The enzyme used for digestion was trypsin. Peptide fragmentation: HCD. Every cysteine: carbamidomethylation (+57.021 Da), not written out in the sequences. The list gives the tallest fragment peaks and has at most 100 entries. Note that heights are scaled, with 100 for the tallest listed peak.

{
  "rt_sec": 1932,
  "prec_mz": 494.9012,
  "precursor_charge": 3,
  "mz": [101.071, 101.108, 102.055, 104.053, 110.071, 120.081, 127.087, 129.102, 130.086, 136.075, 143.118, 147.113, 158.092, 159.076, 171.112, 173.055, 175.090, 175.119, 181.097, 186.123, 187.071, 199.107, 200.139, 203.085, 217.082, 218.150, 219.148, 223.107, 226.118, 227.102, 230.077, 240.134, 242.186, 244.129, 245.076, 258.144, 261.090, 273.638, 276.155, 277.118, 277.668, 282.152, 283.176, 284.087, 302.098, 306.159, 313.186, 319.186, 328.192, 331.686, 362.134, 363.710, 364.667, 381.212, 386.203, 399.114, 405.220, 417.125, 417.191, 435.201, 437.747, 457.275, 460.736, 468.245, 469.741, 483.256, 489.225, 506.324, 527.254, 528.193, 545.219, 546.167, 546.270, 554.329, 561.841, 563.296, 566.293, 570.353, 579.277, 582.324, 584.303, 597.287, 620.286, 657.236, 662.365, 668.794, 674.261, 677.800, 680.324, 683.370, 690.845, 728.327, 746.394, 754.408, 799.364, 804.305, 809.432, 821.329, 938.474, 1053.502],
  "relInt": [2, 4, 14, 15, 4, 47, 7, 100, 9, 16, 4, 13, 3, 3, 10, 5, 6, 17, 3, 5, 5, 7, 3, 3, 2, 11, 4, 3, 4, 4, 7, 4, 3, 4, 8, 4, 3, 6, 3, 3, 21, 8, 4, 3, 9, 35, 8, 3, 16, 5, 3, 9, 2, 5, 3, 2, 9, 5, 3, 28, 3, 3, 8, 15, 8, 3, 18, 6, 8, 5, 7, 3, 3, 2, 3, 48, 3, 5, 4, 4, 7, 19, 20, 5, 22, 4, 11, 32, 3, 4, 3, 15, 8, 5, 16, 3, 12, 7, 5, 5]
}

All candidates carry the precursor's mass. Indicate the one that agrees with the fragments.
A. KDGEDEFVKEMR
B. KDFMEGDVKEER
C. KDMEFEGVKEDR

Option A: KDGEDEFVKEMR.

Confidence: 0.99
Annotated peaks:
mz,ion
101.108,a1
102.055,E immonium
104.053,M immonium
120.081,F immonium
158.092,y1-NH3
159.076,internal-GE-CO
173.055,internal-DG
175.119,y1
187.071,internal-GE
217.082,internal-ED-CO
226.118,b2-H2O
227.102,b2-NH3
240.134,internal-KE-H2O
244.129,b2
245.076,internal-ED
258.144,internal-KE
261.090,internal-EM
273.638,y4-NH3(2+)
277.118,internal-EF
282.152,y4(2+)
284.087,internal-DGE-H2O
302.098,internal-DGE
306.159,y2
331.686,y5(2+)
405.220,y6(2+)
417.125,internal-DGED
417.191,y3-H2O
435.201,y3
460.736,y7-H2O(2+)
469.741,y7(2+)
489.225,prec-NH3(3+)
527.254,y8(2+)
528.193,b5-NH3
545.219,b5
546.270,y4-NH3
563.296,y4
620.286,y10(2+)
657.236,b6-NH3
662.365,y5
668.794,y11-H2O(2+)
674.261,b6
677.800,y11(2+)
804.305,b7-NH3
809.432,y6
821.329,b7
938.474,y7
1053.502,y8
Further peaks fit a co-eluting peptide: TPGKEAVAMESYAK, 3+, precursor 494.58. Ions: y1 147.113, b2 199.107, y2 218.150, y3 381.212, y4 468.245, b6 584.303, y5 597.287, b7 683.370, y6 728.327, b8 754.408, y7 799.364